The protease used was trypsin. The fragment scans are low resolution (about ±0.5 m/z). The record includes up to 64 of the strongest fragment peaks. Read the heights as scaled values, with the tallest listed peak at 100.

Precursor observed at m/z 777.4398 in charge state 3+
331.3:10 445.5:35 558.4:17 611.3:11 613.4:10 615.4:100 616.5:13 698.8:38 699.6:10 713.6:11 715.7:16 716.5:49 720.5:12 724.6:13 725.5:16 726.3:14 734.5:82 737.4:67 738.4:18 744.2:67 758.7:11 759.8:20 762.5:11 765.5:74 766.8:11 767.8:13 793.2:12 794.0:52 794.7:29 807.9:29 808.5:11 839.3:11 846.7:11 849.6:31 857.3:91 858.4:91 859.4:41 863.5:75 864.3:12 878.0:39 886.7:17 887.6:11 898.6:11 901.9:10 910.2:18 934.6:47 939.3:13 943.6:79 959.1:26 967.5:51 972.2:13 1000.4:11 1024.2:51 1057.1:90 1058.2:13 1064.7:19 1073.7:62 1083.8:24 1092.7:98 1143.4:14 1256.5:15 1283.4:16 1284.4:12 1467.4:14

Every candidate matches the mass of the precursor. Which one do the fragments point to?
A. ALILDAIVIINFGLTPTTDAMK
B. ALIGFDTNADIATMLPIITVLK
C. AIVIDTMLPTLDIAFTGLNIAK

C, i.e. AIVIDTMLPTLDIAFTGLNIAK. Matched b and y ions by option: 2 for A, 2 for B and 19 for C.

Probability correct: 99%
Assigned peaks: 331.3 is y3, 445.5 is y4, 558.4 is y5, 613.4 is b6, 615.4 is y6, 616.5 is y6 isotope, 698.8 is b13^2+, 716.5 is y7, 725.5 is b14-H2O^2+, 734.5 is b14^2+, 737.4 is y14^2+, 744.2 is b7, 794.0 is y15^2+, 807.9 is b15^2+, 849.6 is b16-H2O^2+, 857.3 is b8, 863.5 is y8, 864.3 is y8 isotope, 878.0 is b17-H2O^2+, 910.2 is y17^2+, 934.6 is y9, 943.6 is b18^2+, 967.5 is y18^2+, 1024.2 is y19^2+, 1057.1 is b20^2+, 1064.7 is y20-H2O^2+, 1073.7 is y20^2+, 1083.8 is b21-H2O^2+, 1092.7 is b21^2+